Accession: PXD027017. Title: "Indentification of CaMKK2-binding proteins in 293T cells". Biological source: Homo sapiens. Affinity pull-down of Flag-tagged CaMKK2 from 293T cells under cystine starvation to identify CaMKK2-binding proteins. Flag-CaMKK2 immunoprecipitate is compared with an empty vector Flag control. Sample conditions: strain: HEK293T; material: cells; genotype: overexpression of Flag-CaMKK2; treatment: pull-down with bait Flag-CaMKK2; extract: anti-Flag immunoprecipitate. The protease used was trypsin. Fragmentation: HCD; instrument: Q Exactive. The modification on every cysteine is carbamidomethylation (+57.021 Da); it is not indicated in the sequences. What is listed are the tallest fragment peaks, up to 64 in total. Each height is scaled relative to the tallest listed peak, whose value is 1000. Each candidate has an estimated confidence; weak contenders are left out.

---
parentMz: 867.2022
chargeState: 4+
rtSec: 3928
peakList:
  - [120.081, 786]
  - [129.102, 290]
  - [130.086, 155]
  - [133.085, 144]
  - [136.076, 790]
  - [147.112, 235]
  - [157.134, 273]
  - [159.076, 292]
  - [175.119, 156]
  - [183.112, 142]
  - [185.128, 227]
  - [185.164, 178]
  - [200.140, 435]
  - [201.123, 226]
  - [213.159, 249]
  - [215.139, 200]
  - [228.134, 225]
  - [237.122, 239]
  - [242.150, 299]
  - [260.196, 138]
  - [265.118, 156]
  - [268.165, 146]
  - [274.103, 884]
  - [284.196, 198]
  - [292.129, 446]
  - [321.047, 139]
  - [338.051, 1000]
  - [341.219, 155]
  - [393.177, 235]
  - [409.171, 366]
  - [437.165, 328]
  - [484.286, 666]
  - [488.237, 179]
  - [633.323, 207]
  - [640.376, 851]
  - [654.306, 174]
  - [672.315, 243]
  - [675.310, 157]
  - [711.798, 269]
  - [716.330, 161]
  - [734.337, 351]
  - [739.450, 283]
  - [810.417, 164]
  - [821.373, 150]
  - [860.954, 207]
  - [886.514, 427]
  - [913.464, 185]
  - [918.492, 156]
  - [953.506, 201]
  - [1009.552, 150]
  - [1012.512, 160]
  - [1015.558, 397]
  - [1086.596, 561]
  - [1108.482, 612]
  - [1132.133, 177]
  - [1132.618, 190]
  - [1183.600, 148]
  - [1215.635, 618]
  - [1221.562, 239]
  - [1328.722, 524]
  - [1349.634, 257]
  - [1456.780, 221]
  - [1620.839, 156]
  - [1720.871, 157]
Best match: TGDYPSLSATDIQVLALTYQLEAEFVGVSHLK (high, 99%)
Mods: none
Elemental formula: C157H245N37O51
Mass error: +2.4 ppm
From protein: RNA-binding protein NOB1 (NOB1, Q9ULX3)
Protein's organism: Homo sapiens
Neutral mass: 3464.780 Da
Ions assigned: 120.081 immonium F; 129.102 y_1-H2O; 130.086 y_1-NH3; 136.076 immonium Y; 147.112 y_1; 157.134 int. LA-CO; 159.076 b_2; 183.112 int. SL-H2O; 185.128 int. LA; 185.164 int. VL-CO; 200.140 int. QV-CO; 201.123 int. SL; 213.159 int. VL; 215.139 int. LT; 228.134 int. QV; 237.122 int. TY-CO; 242.150 int. IQ; 260.196 y_2; 265.118 int. TY; 274.103 b_3; 284.196 int. VLA; 292.129 int. YQ; 341.219 int. IQV; 393.177 int. TYQ; 409.171 a_4; 437.165 b_4; 484.286 y_4; 640.376 y_6; 716.330 b_7-H2O; 734.337 b_7; 739.450 y_7; 810.417 y_14^2; 821.373 b_8; 860.954 y_15^2; 886.514 y_8; 1009.552 y_18^2; 1015.558 y_9; 1086.596 y_10; 1108.482 b_11; 1215.635 y_11; 1221.562 b_12; 1328.722 y_12; 1349.634 b_13; 1456.780 y_13; 1720.871 y_15